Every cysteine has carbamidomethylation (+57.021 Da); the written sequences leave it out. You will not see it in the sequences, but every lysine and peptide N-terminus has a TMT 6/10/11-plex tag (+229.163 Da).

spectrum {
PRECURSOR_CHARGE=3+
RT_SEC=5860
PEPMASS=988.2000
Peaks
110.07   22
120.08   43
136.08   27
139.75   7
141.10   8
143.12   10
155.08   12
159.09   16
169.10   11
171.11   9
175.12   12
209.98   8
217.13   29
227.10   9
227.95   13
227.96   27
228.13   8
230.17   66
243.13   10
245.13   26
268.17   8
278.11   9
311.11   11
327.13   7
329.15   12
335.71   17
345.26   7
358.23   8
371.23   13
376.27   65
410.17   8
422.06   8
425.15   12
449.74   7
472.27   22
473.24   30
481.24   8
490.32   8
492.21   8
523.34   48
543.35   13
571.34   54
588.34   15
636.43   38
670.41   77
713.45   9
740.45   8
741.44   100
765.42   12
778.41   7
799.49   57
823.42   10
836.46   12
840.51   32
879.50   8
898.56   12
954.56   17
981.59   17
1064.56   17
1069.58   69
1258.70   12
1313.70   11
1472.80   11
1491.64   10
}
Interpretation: GANVVAVNDPFIDVNYM(ox)VYLFK (99%)
PTMs: oxidation on M17; Elemental formula: C133[13C]8H214N28[15N]2O37S; Error: +2.2 ppm; Backbone bonds with an ion: 14 of 21; From protein: Glyceraldehyde-3-phosphate dehydrogenase 2 (Gapdh2, P07487); Location: 24-45; Residues whose order the peaks leave open: G1-A2, P10-F11, I12-M17
Fragment ions: [(376.27, "y1"), (523.34, "y2"), (636.43, "y3"), (799.49, "y4"), (898.56, "y5"), (358.23, "b2"), (472.27, "b3"), (571.34, "b4"), (670.41, "b5"), (741.44, "b6"), (840.51, "b7"), (954.56, "b8"), (1069.58, "b9"), (1313.70, "b11"), (981.59, "y6-CH4SO"), (1258.70, "y8-CH4SO"), (1472.80, "y10-CH4SO"), (543.35, "a4"), (713.45, "a6"), (143.12, "internal VA-CO"), (171.11, "internal VA"), (217.13, "internal PF-CO"), (245.13, "internal PF"), (278.11, "internal NY"), (311.11, "internal YM(ox)"), (327.13, "internal NDP"), (329.15, "internal VND"), (410.17, "internal YM(ox)V"), (425.15, "internal NYM(ox)"), (473.24, "internal DPFI"), (492.21, "internal DVNY"), (120.08, "imm. F"), (136.08, "imm. Y"), (230.17, "whole tag")]

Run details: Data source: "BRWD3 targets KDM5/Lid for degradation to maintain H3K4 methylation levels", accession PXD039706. Origin (species): Drosophila melanogaster. Conditions of this sample: material: embryos; time: 18-24 h after egg laying; extract: anti-HA immunoprecipitation; mixed conditions: BRWD3-HA IP and Oregon-R control IP, 3 replicates each. Digestion protease: trypsin. Recorded with HCD fragmentation (instrument: Orbitrap Fusion).